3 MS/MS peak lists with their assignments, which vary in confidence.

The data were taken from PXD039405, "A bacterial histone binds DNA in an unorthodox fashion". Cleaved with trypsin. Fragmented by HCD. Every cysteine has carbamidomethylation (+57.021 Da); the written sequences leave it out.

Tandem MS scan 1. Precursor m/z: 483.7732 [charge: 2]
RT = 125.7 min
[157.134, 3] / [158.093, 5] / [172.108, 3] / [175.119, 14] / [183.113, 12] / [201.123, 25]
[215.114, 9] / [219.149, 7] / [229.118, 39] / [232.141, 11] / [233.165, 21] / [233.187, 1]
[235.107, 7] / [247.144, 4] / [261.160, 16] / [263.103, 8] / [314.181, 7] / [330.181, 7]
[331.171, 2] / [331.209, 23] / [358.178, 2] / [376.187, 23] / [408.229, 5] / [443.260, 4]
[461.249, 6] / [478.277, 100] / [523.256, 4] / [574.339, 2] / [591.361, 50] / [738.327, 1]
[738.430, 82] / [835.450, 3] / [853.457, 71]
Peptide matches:
1) IDFLFVGR 70%
2) IDFIFVGR 25%
Mass alone cannot separate the I and L versions.
Fragment assignments under the best match: 478.28 [y4] | 738.43 [y6] | 853.46 [y7] | 591.36 [y5] | 229.12 [b2] | 201.12 [a2] | 376.19 [b3] | 331.21 [y3] | 233.17 [int. FL-CO] | 261.16 [int. FL] | 175.12 [y1] | 232.14 [y2] | 215.11 [y2-NH3] | 263.10 [int. DF] | 314.18 [y3-NH3] | 219.15 [int. FV-CO] | 235.11 [int. DF-CO] | 461.25 [y4-NH3] | 158.09 [y1-NH3] | 408.23 [int. FLF] | 523.26 [int. DFLF] | 247.14 [int. FV] | 835.45 [y7-H2O] | 574.34 [y5-NH3] | 358.18 [b3-H2O]

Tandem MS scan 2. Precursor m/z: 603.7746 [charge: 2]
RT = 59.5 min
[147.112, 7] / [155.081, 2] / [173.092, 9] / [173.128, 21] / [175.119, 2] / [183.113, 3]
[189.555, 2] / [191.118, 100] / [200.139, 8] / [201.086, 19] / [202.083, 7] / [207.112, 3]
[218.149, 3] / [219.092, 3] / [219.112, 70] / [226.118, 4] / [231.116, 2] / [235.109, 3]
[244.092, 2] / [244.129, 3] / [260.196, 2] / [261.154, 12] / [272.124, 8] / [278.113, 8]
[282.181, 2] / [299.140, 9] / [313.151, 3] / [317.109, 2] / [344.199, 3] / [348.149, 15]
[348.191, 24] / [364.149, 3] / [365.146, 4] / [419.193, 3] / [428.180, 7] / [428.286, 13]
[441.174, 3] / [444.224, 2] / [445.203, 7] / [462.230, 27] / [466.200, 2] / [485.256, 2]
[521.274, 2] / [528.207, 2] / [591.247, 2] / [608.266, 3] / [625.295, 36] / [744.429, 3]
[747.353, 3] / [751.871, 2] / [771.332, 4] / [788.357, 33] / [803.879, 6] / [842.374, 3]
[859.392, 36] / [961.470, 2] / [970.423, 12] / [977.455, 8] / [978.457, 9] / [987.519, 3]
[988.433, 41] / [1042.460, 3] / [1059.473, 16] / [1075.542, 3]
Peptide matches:
1) FAEAYYNSNK 99%
Fragment assignments: 191.12 [a2] | 219.11 [b2] | 988.43 [y8] | 625.30 [y5] | 859.39 [y7] | 788.36 [y6] | 462.23 [y4] | 348.19 [y3] | 201.09 [int. AE] | 1059.47 [y9] | 261.15 [y2] | 970.42 [y8-H2O] | 173.09 [int. AE-CO] | 272.12 [int. AEA] | 278.11 [int. YN] | 445.20 [y4-NH3] | 202.08 [int. NS] | 147.11 [y1] | 365.15 [int. YNS] | 771.33 [y6-NH3] | 608.27 [y5-NH3] | 244.13 [y2-NH3] | 207.11 [int. AY-CO] | 364.15 [int. EAY] | 419.19 [b4] | 1042.46 [y9-NH3] | 842.37 [y7-NH3] | 235.11 [int. AY] | 441.17 [int. YYN] | 313.15 [y5²⁺] | 528.21 [int. YYNS] | 444.22 [y4-H2O]

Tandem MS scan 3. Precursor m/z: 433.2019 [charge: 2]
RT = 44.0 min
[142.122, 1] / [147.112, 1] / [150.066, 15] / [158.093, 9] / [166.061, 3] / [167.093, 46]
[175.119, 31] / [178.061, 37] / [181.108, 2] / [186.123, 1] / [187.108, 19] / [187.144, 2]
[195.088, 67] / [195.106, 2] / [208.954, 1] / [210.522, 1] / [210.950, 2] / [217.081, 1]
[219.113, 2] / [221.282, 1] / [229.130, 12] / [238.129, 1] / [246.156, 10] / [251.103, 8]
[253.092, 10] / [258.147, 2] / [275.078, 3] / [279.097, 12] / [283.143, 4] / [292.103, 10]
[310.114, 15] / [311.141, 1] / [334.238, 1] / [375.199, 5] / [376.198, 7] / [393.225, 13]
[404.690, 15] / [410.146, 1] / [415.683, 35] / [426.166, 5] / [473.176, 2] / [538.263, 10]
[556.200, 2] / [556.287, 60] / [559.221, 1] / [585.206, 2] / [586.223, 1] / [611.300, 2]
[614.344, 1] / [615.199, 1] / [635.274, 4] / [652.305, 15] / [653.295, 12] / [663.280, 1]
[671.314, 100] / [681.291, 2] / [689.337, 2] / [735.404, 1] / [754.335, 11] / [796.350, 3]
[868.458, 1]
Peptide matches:
1) GHDYFAR 99%
Fragment assignments: 671.31 [y5] | 195.09 [b2] | 556.29 [y4] | 167.09 [a2] | 175.12 [y1] | 404.69 [y6²⁺] | 310.11 [b3] | 393.23 [y3] | 279.10 [int. DY] | 229.13 [y2-NH3] | 246.16 [y2] | 292.10 [b3-H2O] | 253.09 [int. HD] | 158.09 [y1-NH3] | 251.10 [int. DY-CO] | 376.20 [y3-NH3] | 426.17 [int. DYF] | 283.14 [int. YF-CO] | 219.11 [int. FA] | 473.18 [b4] | 311.14 [int. YF]